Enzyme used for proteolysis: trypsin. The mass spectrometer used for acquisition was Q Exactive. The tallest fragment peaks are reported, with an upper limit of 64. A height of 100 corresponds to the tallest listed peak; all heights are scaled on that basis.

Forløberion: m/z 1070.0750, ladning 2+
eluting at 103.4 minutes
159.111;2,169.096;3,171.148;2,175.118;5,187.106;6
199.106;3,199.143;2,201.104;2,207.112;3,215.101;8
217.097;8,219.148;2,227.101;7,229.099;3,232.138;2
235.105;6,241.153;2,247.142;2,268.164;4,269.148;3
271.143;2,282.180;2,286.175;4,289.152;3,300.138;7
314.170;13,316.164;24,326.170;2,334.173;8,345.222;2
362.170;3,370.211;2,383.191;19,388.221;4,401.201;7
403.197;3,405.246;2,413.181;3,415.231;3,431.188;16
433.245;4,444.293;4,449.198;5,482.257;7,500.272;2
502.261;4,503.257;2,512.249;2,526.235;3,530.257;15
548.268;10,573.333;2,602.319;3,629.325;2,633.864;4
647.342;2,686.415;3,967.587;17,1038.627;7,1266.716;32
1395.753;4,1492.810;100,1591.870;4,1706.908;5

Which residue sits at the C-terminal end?
The residue is arginine (R).

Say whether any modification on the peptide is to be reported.
No modifications to list.

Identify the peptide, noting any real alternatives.
FSVVDVPEPMAPAIIEVLGR
Match confidence: 0.99
Lower-ranked matches: none

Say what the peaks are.
internal SV-CO at 159.111; internal AP at 169.096; internal VV-CO at 171.148; y1 at 175.118; internal SV at 187.106; internal PE-CO at 199.106; internal VV at 199.143; internal PM-CO at 201.104; a2 at 207.112; internal VD at 215.101; b2-H2O at 217.097; internal PE at 227.101; internal PM at 229.099; y2 at 232.138; b2 at 235.105; internal SVV-H2O at 268.164; internal PAI at 282.180; internal SVV at 286.175; internal PMA at 300.138; internal VVD at 314.170; b3-H2O at 316.164; internal VPE at 326.170; b3 at 334.173; y3 at 345.222; internal SVVD at 401.201; a4 at 405.246; b4-H2O at 415.231; b4 at 433.245; y4 at 444.293; b5-H2O at 530.257; b5 at 548.268; y5 at 573.333; b6-H2O at 629.325; y12^2 at 633.864; b6 at 647.342; y6 at 686.415; y9 at 967.587; y10 at 1038.627; y12 at 1266.716; y13 at 1395.753; y14 at 1492.810; y15 at 1591.870; y16 at 1706.908

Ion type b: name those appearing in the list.
b2, b3, b4, b5 and b6.